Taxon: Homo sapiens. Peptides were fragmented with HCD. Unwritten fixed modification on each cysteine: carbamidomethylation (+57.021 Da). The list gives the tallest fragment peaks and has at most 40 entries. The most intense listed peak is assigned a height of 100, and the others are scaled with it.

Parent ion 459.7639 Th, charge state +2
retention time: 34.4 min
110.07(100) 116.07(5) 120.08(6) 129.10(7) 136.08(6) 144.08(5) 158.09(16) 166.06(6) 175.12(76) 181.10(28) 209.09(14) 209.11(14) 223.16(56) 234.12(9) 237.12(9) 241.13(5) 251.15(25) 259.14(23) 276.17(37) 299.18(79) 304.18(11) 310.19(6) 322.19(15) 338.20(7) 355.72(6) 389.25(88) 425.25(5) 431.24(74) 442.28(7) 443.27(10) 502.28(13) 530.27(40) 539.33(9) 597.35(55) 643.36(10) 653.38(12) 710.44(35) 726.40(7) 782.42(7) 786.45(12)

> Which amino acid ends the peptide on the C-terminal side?
Arginine, i.e. R.

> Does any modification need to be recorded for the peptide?
Yes, namely cyclisation to pyroglutamate on the N-terminus.

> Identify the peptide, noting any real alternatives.
[Gln->pyro-Glu]-QPLHALTR - confident, 99%

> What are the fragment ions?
{"110.07": "imm(H)", "158.09": "y(1)-NH3", "175.12": "y(1)", "181.10": "a(2)", "209.09": "b(2)", "209.11": "HA internal", "223.16": "LH-CO internal", "251.15": "LH internal", "259.14": "y(2)-NH3", "276.17": "y(2)", "299.18": "y(5)++", "322.19": "LHA internal", "355.72": "y(6)++", "389.25": "y(3)", "442.28": "y(4)-H2O", "443.27": "y(4)-NH3", "502.28": "a(5)", "530.27": "b(5)", "597.35": "y(5)", "643.36": "b(6)", "710.44": "y(6)", "726.40": "b(7)-H2O"}

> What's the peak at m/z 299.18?
What appears at m/z 299.18 is y(5)++, namely the last 5 residues (HALTR), charge 2+.

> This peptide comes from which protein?
Insulin-like growth factor-binding protein 1 (IGFBP1, P08833), residues 92 to 99.

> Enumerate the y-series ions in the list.
y1, y2, y3, y5 and y6.

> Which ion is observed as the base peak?
The peak at m/z 110.07 belongs to imm(H), i.e. the immonium ion of histidine.